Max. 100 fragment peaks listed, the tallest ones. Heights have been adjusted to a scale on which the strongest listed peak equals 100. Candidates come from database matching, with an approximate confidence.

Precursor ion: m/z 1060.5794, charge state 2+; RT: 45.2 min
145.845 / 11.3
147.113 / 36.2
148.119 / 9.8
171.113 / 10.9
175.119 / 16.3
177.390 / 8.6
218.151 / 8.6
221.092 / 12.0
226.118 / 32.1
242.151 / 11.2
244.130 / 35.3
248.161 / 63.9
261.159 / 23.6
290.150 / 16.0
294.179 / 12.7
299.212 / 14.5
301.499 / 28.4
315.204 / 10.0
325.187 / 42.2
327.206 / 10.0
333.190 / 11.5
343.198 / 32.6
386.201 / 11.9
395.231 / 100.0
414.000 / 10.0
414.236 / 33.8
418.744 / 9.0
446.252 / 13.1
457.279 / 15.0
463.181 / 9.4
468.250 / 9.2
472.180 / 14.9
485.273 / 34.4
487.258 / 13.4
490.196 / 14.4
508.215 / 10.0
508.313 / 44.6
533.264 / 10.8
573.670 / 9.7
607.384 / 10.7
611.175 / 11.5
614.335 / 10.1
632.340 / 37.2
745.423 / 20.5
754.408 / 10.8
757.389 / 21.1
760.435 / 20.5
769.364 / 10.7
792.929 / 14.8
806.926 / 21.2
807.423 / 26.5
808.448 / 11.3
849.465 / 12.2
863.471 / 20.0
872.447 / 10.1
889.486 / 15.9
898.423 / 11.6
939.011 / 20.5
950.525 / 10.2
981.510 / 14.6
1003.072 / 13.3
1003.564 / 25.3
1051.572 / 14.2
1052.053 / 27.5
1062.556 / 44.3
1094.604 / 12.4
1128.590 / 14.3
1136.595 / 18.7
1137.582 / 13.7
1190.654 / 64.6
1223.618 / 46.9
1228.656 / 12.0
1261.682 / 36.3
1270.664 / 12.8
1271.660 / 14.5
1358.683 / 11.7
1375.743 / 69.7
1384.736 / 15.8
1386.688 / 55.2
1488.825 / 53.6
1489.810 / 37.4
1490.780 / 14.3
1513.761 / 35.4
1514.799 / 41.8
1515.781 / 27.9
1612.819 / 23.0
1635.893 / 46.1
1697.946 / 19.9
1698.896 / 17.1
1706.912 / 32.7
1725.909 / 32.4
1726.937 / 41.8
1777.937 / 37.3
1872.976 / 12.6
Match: DKVAAFINAPSRNEVIFTK [confident]
Modified residues: none
Formula: C96H154N26O28
Calculated monoisotopic mass: 2119.1426 Da
Matched intensity: 60%
Backbone bonds with an ion: 15 of 18
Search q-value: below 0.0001
Observed mass: 2119.144 Da
Stretches of unproven order: P10-N13
Peak labels:
147.113	y1
248.161	y2
395.231	y3
508.313	y4
607.384	y5
1190.654	y10
1261.682	y11
1375.743	y12
1488.825	y13
1635.893	y14
1706.912	y15
1777.937	y16
889.486	y16++
939.011	y17++
1003.072	y18++
244.130	b2
343.198	b3
414.236	b4
485.273	b5
632.340	b6
745.423	b7
1384.736	b13
1513.761	b14
757.389	b14++
1612.819	b15
806.926	b15++
1725.909	b16
863.471	b16++
1872.976	b17
226.118	b2-H2O
325.187	b3-H2O
468.250	b5-NH3
614.335	b6-H2O
315.204	a3
457.279	a5
1697.946	a16
1051.572	precursor-H2O++
1052.053	precursor-NH3++
171.113	int(VA)
242.151	int(VAA)
261.159	int(FI)
290.150	int(AAF)
807.423	b15++ isotope
Another precursor seems to contribute: YGGTEVKYSGEEYLVLSAR, charge 2, m/z 1061.03; its peaks: y1 175.119, b2 221.092, y3 333.190, y8 950.525, y10 1136.595, y12 1386.688

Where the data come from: Species: Streptomyces peucetius subsp. caesius. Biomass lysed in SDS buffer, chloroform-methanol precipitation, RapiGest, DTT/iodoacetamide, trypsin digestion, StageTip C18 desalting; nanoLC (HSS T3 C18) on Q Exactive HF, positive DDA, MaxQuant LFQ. The protease here was trypsin. The fragmentation method was HCD, and the measurements were made on Q Exactive HF.